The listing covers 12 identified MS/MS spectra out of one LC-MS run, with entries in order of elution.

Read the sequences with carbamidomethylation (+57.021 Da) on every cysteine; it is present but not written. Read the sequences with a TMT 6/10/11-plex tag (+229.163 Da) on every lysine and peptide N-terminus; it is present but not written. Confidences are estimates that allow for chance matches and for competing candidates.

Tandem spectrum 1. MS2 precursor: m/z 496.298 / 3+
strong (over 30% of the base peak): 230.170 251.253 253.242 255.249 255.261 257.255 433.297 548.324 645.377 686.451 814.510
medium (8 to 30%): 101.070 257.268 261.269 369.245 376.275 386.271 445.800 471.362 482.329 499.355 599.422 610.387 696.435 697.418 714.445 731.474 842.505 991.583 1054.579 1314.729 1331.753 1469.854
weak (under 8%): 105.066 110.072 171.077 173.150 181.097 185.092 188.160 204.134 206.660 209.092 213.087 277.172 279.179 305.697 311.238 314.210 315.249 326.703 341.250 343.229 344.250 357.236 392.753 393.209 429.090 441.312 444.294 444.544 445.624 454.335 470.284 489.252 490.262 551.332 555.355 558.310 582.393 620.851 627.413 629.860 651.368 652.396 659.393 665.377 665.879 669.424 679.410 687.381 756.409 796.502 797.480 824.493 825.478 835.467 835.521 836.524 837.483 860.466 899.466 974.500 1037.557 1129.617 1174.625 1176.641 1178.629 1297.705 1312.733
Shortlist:
#1 RLQSQPDGK (99%)
Elemental formula: C58[13C]8H113N17[15N]2O19
Neutral mass: 1485.872 Da
Fragment matches: 101.070 (imm(Q)) | 230.170 (whole tag) | 305.697 (b3-NH3²⁺) | 314.210 (b3²⁺) | 376.275 (y1) | 386.271 (b1) | 433.297 (y2) | 470.284 (b6²⁺) | 471.362 (a2) | 482.329 (b2-NH3) | 499.355 (b2) | 548.324 (y3) | 599.422 (a3) | 610.387 (b3-NH3) | 627.413 (b3) | 645.377 (y4) | 686.451 (a4) | 696.435 (b4-H2O) | 697.418 (b4-NH3) | 714.445 (b4) | 756.409 (y5-NH3) | 814.510 (a5) | 824.493 (b5-H2O) | 825.478 (b5-NH3) | 842.505 (b5) | 860.466 (y6) | 1037.557 (b7-NH3) | 1054.579 (b7)

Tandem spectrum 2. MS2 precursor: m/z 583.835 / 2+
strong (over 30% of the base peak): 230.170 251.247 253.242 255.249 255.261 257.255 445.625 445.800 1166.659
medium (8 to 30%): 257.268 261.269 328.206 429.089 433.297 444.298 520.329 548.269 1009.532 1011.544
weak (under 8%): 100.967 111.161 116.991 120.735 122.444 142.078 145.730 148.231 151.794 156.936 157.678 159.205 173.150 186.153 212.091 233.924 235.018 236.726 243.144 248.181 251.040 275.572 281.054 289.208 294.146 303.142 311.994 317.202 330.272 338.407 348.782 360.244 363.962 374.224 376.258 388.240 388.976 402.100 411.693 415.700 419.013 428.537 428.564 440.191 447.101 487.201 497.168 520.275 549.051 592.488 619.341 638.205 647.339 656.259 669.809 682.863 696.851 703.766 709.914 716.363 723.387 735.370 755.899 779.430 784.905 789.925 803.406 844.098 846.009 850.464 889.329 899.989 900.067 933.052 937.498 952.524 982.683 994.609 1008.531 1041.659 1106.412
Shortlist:
#1 SACVSGK (90%)
Elemental formula: C43[13C]8H89N11[15N]2O15S
Protein: Galectin (A0A3Q2G9V6)
Residues: 108-114
Neutral mass: 1165.655 Da
Fragment matches: 230.170 (whole tag) | 289.208 (a1) | 317.202 (b1) | 360.244 (a2) | 388.240 (b2) | 433.297 (y2) | 520.275 (a3) | 520.329 (y3) | 548.269 (b3) | 619.341 (a4) | 647.339 (b4) | 716.363 (b5-H2O) | 779.430 (y5) | 850.464 (y6) | 1166.659 (parent)

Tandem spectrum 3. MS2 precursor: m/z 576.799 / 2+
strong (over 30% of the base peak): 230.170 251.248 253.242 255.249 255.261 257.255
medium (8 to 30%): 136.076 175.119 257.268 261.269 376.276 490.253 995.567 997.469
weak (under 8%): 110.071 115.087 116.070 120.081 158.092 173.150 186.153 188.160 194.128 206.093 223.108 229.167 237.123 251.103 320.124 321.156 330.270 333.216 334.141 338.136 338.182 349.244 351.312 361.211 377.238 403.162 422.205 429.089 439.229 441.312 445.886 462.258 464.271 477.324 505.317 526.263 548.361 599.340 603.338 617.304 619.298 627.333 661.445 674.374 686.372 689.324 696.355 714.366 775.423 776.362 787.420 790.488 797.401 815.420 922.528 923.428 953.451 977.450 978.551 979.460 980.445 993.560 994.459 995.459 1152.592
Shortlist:
#1 FSYSTYR (90%)
Elemental formula: C51[13C]4H78N11[15N]O15
Neutral mass: 1151.583 Da
Fragment matches: 120.081 (imm(F)) | 136.076 (imm(Y)) | 158.092 (y1-NH3) | 175.119 (y1) | 230.170 (whole tag) | 321.156 (y2-NH3) | 338.182 (y2) | 349.244 (a1) | 377.238 (b1) | 422.205 (y3-NH3) | 439.229 (y3) | 464.271 (b2) | 526.263 (y4) | 599.340 (a3) | 627.333 (b3) | 686.372 (a4) | 689.324 (y5) | 696.355 (b4-H2O) | 714.366 (b4) | 776.362 (y6) | 787.420 (a5) | 797.401 (b5-H2O) | 815.420 (b5) | 1152.592 (parent)

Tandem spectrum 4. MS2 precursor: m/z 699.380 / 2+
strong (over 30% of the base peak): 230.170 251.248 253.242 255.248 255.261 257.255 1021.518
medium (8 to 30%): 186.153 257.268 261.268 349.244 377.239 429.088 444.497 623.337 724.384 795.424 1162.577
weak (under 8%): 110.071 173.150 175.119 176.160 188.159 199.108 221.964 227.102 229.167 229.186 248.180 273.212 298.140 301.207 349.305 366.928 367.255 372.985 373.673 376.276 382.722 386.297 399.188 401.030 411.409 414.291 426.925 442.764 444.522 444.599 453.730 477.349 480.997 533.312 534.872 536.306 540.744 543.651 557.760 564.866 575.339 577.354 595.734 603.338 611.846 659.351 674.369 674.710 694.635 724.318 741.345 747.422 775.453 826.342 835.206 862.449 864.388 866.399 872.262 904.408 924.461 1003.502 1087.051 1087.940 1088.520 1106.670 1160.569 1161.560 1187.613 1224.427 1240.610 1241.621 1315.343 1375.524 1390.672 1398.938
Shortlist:
#1 FPEATSCK (99%)
Elemental formula: C56[13C]8H102N12[15N]2O18S
Protein: Un-named hu7910 (A0A3Q2CVJ3)
Residues: 385-392
Neutral mass: 1396.745 Da
Fragment matches: 230.170 (whole tag) | 349.244 (a1) | 376.276 (y1) | 377.239 (b1) | 453.730 (y6-H2O²⁺) | 536.306 (y2) | 575.339 (a3) | 603.338 (b3) | 623.337 (y3) | 674.369 (b4) | 724.384 (y4) | 795.424 (y5) | 862.449 (b6) | 924.461 (y6) | 1003.502 (y7-H2O) | 1021.518 (y7)

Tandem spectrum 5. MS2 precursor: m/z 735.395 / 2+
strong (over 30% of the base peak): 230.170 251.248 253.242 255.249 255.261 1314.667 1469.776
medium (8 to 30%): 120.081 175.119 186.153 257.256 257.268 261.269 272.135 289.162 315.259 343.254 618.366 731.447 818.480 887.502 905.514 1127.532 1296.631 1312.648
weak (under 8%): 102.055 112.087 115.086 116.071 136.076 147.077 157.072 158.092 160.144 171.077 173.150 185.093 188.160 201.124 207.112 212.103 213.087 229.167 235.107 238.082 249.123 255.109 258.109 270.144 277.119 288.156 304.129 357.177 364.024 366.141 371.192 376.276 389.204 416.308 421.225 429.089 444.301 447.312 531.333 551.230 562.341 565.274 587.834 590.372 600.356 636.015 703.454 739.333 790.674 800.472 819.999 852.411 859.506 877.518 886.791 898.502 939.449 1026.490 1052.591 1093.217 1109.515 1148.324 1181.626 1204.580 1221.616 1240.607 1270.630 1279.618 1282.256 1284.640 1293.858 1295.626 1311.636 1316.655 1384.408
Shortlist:
#1 ITSSLSSFENR (99%)
Elemental formula: C60[13C]4H105N16[15N]O22
Protein: Tubulin folding cofactor B (A0A3Q2CFH8)
Residues: 17-27
Neutral mass: 1468.775 Da
Fragment matches: 102.055 (imm(E)) | 112.087 (imm(R-NH3)) | 120.081 (imm(F)) | 158.092 (y1-NH3) | 175.119 (y1) | 230.170 (whole tag) | 270.144 (int. SSL-H2O) | 272.135 (y2-NH3) | 288.156 (int. SSL) | 289.162 (y2) | 315.259 (a1) | 343.254 (b1) | 389.204 (int. TSSL) | 416.308 (a2) | 444.301 (b2) | 531.333 (b3) | 565.274 (y4) | 590.372 (a4) | 600.356 (b4-H2O) | 618.366 (b4) | 703.454 (a5) | 731.447 (b5) | 739.333 (y6) | 800.472 (b6-H2O) | 818.480 (b6) | 852.411 (y7) | 877.518 (a7) | 887.502 (b7-H2O) | 905.514 (b7) | 939.449 (y8) | 1026.490 (y9) | 1052.591 (b8) | 1109.515 (y10-H2O) | 1127.532 (y10) | 1181.626 (b9) | 1469.776 (parent)

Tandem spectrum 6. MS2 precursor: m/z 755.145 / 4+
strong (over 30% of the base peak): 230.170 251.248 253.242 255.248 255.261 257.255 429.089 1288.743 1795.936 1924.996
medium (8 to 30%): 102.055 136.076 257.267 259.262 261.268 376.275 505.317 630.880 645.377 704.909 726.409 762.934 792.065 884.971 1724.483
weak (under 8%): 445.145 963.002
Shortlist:
#1 MVKPPGGYYTNEEIEQAM[+15.9949]EK (90%)
Elemental formula: C125[13C]12H216N27[15N]3O41S2
Protein: Alanine--glyoxylate aminotransferase (A0A3Q2FHK7)
Residues: 162-181
Neutral mass: 3016.551 Da
Fragment matches: 102.055 (imm(E)) | 136.076 (imm(Y)) | 230.170 (whole tag) | 376.275 (y1) | 505.317 (y2) | 726.409 (b9²⁺) | 963.002 (b13²⁺) | 1288.743 (b8) | 1795.936 (b12) | 1924.996 (b13)

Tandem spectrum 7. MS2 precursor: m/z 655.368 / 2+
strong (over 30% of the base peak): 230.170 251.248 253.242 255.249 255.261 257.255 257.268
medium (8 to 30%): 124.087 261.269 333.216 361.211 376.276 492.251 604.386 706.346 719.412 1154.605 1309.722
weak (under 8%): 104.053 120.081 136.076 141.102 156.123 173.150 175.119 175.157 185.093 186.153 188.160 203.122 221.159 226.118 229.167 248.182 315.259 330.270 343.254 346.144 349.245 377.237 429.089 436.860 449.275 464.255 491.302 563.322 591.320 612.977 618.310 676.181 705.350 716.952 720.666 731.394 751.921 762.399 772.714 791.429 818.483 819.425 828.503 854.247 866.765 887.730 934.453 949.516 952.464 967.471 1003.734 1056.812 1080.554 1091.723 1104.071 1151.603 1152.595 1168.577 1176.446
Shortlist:
#1 MMVDLDK (99%)
Elemental formula: C51[13C]8H102N10[15N]2O16S2
Protein: MICOS complex subunit MIC60 (A0A3Q2DCU4)
Residues: 257-263
Neutral mass: 1308.721 Da
Fragment matches: 104.053 (imm(M)) | 230.170 (whole tag) | 333.216 (a1) | 346.144 (int. MVD) | 361.211 (b1) | 376.276 (y1) | 464.255 (a2) | 491.302 (y2) | 492.251 (b2) | 563.322 (a3) | 591.320 (b3) | 604.386 (y3) | 706.346 (b4) | 719.412 (y4) | 818.483 (y5) | 819.425 (b5) | 934.453 (b6) | 949.516 (y6) | 1309.722 (parent)

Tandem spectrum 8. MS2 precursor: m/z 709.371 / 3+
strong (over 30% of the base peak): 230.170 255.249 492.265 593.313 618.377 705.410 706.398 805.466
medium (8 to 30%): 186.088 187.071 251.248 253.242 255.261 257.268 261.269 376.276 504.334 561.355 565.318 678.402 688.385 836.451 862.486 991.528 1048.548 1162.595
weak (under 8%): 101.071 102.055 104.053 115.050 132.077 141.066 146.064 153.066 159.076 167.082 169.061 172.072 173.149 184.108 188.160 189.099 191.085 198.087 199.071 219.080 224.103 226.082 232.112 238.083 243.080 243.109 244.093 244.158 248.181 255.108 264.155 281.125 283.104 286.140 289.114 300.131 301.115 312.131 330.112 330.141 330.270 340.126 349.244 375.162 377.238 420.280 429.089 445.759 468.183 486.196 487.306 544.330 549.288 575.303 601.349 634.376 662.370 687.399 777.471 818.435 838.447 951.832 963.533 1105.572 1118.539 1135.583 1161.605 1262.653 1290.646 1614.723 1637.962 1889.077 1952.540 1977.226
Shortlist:
#1 FDTLVGEGGGQMSGGQK (99%)
Elemental formula: C85[13C]8H150N22[15N]2O30S
Neutral mass: 2125.091 Da
Fragment matches: 101.071 (imm(Q)) | 102.055 (imm(E)) | 104.053 (imm(M)) | 115.050 (int. GG) | 159.076 (int. GE-CO) | 169.061 (int. GE-H2O) | 172.072 (int. GGG) | 186.088 (int. GQ) | 187.071 (int. GE) | 191.085 (int. MS-CO) | 219.080 (int. MS) | 226.082 (int. GEG-H2O) | 230.170 (whole tag) | 243.109 (int. GGQ) | 244.093 (int. GEG) | 244.158 (y2-NH3²⁺) | 286.140 (int. VGE) | 300.131 (int. GGGQ) | 301.115 (int. GEGG) | 330.141 (int. SGGQ) | 349.244 (a1) | 376.276 (y1) | 377.238 (b1) | 487.306 (y2-NH3) | 492.265 (b2) | 504.334 (y2) | 544.330 (y3-NH3) | 561.355 (y3) | 565.318 (a3) | 575.303 (b3-H2O) | 593.313 (b3) | 601.349 (y4-NH3) | 618.377 (y4) | 678.402 (a4) | 687.399 (y5-H2O) | 688.385 (b4-H2O) | 705.410 (y5) | 706.398 (b4) | 777.471 (a5) | 805.466 (b5) | 818.435 (y6-H2O) | 836.451 (y6) | 862.486 (b6) | 963.533 (a7) | 991.528 (b7) | 1048.548 (b8) | 1105.572 (b9) | 1118.539 (y10-NH3) | 1162.595 (b10) | 1262.653 (a11) | 1290.646 (b11)

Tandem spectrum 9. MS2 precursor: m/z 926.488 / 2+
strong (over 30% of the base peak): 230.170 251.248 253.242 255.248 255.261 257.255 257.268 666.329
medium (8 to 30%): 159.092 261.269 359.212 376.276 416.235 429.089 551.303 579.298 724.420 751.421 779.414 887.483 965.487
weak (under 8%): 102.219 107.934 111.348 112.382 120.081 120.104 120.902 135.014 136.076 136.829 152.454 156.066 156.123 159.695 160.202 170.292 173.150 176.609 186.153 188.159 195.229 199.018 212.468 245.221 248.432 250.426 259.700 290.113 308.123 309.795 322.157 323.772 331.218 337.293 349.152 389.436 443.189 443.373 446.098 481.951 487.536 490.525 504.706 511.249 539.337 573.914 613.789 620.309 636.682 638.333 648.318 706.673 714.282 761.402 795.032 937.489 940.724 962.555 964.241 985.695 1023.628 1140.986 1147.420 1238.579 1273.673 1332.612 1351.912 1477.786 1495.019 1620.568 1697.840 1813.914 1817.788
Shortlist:
#1 EGYSIWYGQYK (99%)
Elemental formula: C83[13C]8H128N16[15N]2O23
Protein: Eukaryotic translation elongation factor 1 gamma (A0A3Q2GQB4)
Residues: 295-305
Neutral mass: 1850.961 Da
Fragment matches: 136.076 (imm(Y)) | 159.092 (imm(W)) | 230.170 (whole tag) | 290.113 (int. GYS-H2O) | 308.123 (int. GYS) | 331.218 (a1) | 349.152 (int. YGQ) | 359.212 (b1) | 376.276 (y1) | 416.235 (b2) | 539.337 (y2) | 551.303 (a3) | 579.298 (b3) | 638.333 (a4) | 648.318 (b4-H2O) | 666.329 (b4) | 724.420 (y4) | 751.421 (a5) | 761.402 (b5-H2O) | 779.414 (b5) | 887.483 (y5) | 965.487 (b6) | 1273.673 (y8)

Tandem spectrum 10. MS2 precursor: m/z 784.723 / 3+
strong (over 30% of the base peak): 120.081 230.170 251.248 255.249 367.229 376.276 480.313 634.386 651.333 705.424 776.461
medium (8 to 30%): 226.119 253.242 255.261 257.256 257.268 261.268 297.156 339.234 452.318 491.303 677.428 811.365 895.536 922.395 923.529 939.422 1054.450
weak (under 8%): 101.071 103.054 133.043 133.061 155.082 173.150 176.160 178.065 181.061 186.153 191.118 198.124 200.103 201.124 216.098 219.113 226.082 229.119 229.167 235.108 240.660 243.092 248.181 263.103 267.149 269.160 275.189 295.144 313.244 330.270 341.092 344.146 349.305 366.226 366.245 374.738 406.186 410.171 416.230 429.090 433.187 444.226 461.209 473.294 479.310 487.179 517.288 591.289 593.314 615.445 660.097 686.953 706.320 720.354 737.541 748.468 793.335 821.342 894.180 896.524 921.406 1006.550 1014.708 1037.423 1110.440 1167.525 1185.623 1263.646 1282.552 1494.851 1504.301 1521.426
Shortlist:
#1 HIPGAAFFDIDQCCDK (99%)
Elemental formula: C98[13C]8H160N24[15N]2O30S2
Neutral mass: 2351.147 Da
Fragment matches: 101.071 (imm(Q)) | 120.081 (imm(F)) | 133.043 (imm(C(cam))) | 155.082 (int. PG) | 191.118 (int. AF-CO) | 200.103 (int. GAA) | 201.124 (int. DI-CO) | 219.113 (int. AF) | 226.119 (int. PGA) | 229.119 (int. DI) | 230.170 (whole tag) | 235.108 (int. FD-CO) | 240.660 (b2²⁺) | 263.103 (int. FD) | 267.149 (int. FF-CO) | 295.144 (int. FF) | 297.156 (int. PGAA) | 339.234 (a1) | 344.146 (int. DID) | 367.229 (b1) | 376.276 (y1) | 406.186 (y4²⁺) | 410.171 (int. FFD) | 444.226 (int. PGAAF) | 452.318 (a2) | 461.209 (y5-H2O²⁺) | 473.294 (y2-H2O) | 480.313 (b2) | 491.303 (y2) | 591.289 (int. PGAAFF) | 593.314 (b9²⁺) | 634.386 (b4) | 651.333 (y3) | 677.428 (a5) | 705.424 (b5) | 748.468 (a6) | 776.461 (b6) | 811.365 (y4) | 895.536 (a7) | 921.406 (y5-H2O) | 922.395 (y5-NH3) | 923.529 (b7) | 939.422 (y5) | 1037.423 (y6-NH3) | 1054.450 (y6) | 1167.525 (y7) | 1185.623 (b9) | 1282.552 (y8)

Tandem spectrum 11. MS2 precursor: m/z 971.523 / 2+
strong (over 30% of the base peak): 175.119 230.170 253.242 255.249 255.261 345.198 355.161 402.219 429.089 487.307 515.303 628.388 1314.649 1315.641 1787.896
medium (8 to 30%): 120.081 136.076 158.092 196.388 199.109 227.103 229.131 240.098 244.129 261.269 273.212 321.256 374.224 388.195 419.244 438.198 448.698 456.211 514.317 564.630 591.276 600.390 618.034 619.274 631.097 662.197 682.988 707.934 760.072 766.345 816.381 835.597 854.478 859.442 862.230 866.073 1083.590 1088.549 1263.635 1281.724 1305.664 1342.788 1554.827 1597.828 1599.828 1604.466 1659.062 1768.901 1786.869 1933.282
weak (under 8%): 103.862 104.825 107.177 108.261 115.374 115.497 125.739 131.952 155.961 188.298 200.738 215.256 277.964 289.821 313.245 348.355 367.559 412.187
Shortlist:
#1 DGLLPEQTYFVGFAR (99%)
Elemental formula: C88[13C]4H137N20[15N]O25
Protein: Glucose-6-phosphate 1-dehydrogenase (A0A3Q2D628)
Residues: 56-70
Neutral mass: 1941.031 Da
Fragment matches: 120.081 (imm(F)) | 136.076 (imm(Y)) | 158.092 (y1-NH3) | 175.119 (y1) | 229.131 (y2-NH3) | 230.170 (whole tag) | 345.198 (b1) | 355.161 (int. PEQ) | 374.224 (a2) | 402.219 (b2) | 412.187 (int. TYF) | 456.211 (int. PEQT) | 487.307 (a3) | 515.303 (b3) | 600.390 (a4) | 619.274 (int. PEQTY) | 628.388 (b4) | 766.345 (int. PEQTYF) | 854.478 (b6) | 859.442 (y7) | 1083.590 (b8) | 1088.549 (y9) | 1314.649 (y11) | 1315.641 (y11+i) | 1597.828 (y14)

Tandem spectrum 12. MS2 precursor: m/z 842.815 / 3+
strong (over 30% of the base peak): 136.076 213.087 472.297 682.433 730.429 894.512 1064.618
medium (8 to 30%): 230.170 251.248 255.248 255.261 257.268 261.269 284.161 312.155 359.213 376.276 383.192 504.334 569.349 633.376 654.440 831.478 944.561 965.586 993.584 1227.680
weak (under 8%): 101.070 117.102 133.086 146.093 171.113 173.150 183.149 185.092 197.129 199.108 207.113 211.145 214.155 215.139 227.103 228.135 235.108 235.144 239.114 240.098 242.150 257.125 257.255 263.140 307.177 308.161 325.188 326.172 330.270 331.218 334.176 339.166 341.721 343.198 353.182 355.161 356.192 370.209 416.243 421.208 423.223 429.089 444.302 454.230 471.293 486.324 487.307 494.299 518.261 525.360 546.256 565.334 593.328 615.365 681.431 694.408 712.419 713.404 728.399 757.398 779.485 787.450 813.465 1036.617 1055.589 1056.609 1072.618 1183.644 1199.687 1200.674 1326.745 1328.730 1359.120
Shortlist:
#1 EIPLPDVAYVQQLTPEQK (99%)
Elemental formula: C110[13C]8H190N24[15N]2O34
Protein: Cytochrome c oxidase subunit 4 (A0A3Q2EFQ3)
Residues: 43-60
Neutral mass: 2525.423 Da
Fragment matches: 101.070 (imm(Q)) | 136.076 (imm(Y)) | 171.113 (int. VA) | 183.149 (int. IP-CO) | 185.092 (int. PD-CO) | 197.129 (int. LT-H2O) | 199.108 (int. TP) | 207.113 (int. AY-CO) | 211.145 (int. IP) | 213.087 (int. PD) | 214.155 (int. QL-CO) | 215.139 (int. LT) | 227.103 (int. PE) | 228.135 (int. VQ) | 230.170 (whole tag) | 235.108 (int. AY) | 235.144 (int. YV-CO) | 242.150 (int. QL) | 257.125 (int. QQ) | 263.140 (int. YV) | 312.155 (int. PDV) | 325.188 (int. QLT-H2O) | 326.172 (int. LPD) | 331.218 (a1) | 334.176 (int. VAY) | 343.198 (int. QLT) | 355.161 (int. PEQ) | 356.192 (int. VQQ) | 359.213 (b1) | 370.209 (int. QQL) | 376.276 (y1) | 383.192 (int. PDVA) | 416.243 (y5²⁺) | 423.223 (int. PLPD) | 444.302 (a2) | 472.297 (b2) | 486.324 (y2-H2O) | 487.307 (y2-NH3) | 504.334 (y2) | 546.256 (int. PDVAY) | 569.349 (b3) | 593.328 (int. PLPDVA) | 615.365 (y3-H2O) | 633.376 (y3) | 654.440 (a4) | 682.433 (b4) | 712.419 (y4-H2O) | 713.404 (y4-NH3) | 730.429 (y4) | 779.485 (b5) | 813.465 (y5-H2O) | 831.478 (y5) | 894.512 (b6) | 944.561 (y6) | 965.586 (a7) | 993.584 (b7) | 1036.617 (a8) | 1055.589 (y7-NH3) | 1064.618 (b8) | 1072.618 (y7) | 1183.644 (y8-NH3) | 1199.687 (a9) | 1200.674 (y8) | 1227.680 (b9) | 1326.745 (b10)

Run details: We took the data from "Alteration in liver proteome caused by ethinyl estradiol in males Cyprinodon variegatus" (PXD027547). Biological source: Cyprinodon variegatus. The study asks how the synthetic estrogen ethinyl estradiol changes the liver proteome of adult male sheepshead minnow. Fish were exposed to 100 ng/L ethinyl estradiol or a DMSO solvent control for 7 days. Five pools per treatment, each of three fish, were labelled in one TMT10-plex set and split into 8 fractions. The sample: run type: fraction series; material: liver; sex: male; TMT mix: 5 ethinyl estradiol 100 ng/L pools and 5 solvent control (DMSO) pools; time: 7 days exposure. The enzyme used for digestion was trypsin. Instrument = LTQ Orbitrap Elite.